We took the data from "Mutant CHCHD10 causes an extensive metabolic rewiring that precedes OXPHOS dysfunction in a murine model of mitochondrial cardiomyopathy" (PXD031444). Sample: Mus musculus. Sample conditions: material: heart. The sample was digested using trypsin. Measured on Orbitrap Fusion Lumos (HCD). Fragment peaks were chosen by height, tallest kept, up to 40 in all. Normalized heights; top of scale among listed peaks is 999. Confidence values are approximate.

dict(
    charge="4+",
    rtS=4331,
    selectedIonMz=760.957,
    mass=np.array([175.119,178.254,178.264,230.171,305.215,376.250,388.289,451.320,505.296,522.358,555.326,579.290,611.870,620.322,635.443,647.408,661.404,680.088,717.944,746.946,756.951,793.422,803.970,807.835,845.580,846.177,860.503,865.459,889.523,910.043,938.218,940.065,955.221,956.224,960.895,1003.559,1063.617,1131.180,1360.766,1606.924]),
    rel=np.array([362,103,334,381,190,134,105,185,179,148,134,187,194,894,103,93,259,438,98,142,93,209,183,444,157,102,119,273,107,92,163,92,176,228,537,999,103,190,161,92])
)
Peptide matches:
1) [TMTpro]-AEN[Deamidated]GK[TMTpro]LVINGK[TMTpro]PITIFQER | confident
Modifications: a TMTpro tag on the N-terminus, deamidation on N3, a TMTpro tag on K5 and a TMTpro tag on K11
Molecular formula: C119[13C]21H233N29[15N]6O38
Calculated monoisotopic mass: 3039.7902 Da
Explained intensity: 59%
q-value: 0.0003
Precursor neutral mass: 3039.799 Da
Assignments: 1003.559 -> y8, 620.322 -> b3, 807.835 -> y16^3, 680.088 -> b11^3, 175.119 -> y1, 661.404 -> b7^2, 793.422 -> y6, 611.870 -> b6^2, 305.215 -> cleaved tag, 579.290 -> y4, 803.970 -> y11^2, 505.296 -> b2, 746.946 -> y10^2, 376.250 -> b1, 555.326 -> b5^2, 860.503 -> y12^2, 846.177 -> y17^3, 717.944 -> b8^2, 1606.924 -> y11, 910.043 -> y13^2